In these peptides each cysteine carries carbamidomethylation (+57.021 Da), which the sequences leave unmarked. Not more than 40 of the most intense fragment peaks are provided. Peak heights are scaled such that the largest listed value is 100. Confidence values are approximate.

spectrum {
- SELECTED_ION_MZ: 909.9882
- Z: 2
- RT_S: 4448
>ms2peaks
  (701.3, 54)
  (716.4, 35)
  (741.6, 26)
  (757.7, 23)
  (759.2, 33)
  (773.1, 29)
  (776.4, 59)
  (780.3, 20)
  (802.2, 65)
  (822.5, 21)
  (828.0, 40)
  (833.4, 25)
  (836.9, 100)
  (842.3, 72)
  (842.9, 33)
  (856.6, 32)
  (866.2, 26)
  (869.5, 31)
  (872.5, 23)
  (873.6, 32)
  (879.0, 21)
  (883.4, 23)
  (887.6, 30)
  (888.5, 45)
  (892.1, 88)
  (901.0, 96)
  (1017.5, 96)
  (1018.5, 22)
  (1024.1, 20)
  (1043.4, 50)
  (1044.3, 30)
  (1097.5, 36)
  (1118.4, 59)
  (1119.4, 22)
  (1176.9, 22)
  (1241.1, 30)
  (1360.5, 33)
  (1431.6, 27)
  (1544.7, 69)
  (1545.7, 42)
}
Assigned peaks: 701.3 -> y7, 802.2 -> y8 +T, 1043.4 -> y11 +GAL, 776.4 -> b7, 833.4 -> b8 +G, 1017.5 -> b10 +AL, 1118.4 -> b11 +T, 1360.5 -> b14 +GGQ, 1431.6 -> b15 +A, 716.4 -> b15^2, 1544.7 -> b16 +L, 773.1 -> b16^2, 901.0 -> prec-H2O^2, 1018.5 -> b10 M+1, 1044.3 -> y11 M+1, 1119.4 -> b11 M+1, 1545.7 -> b16 M+1
Call: KGYINSLGALTGGQALQQ, 0.90
Formula: C79H131N23O26
Calculated monoisotopic mass: 1817.9636 Da
Mass error: -0.9 ppm
Matched intensity: 50%
Bond coverage: 7 of 17
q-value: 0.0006
Protein: Isocitrate lyase (aceA, P0A9G6)
Location: 63-80
Species: Escherichia coli
Order taken from the database: K1-L7, A9-L10, G12-Q14

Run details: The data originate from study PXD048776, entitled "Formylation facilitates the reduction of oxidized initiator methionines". Sampled organism(s): Escherichia coli. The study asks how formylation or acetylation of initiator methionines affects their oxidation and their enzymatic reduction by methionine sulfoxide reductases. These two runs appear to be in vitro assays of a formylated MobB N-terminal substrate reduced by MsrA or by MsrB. Conditions of this sample: method: C18 nanoLC, Orbitrap Fusion Lumos, positive mode, DDA CID. Digested with trypsin. Ions fragmented via CID. MS2 resolution: low (0.5 m/z tolerance).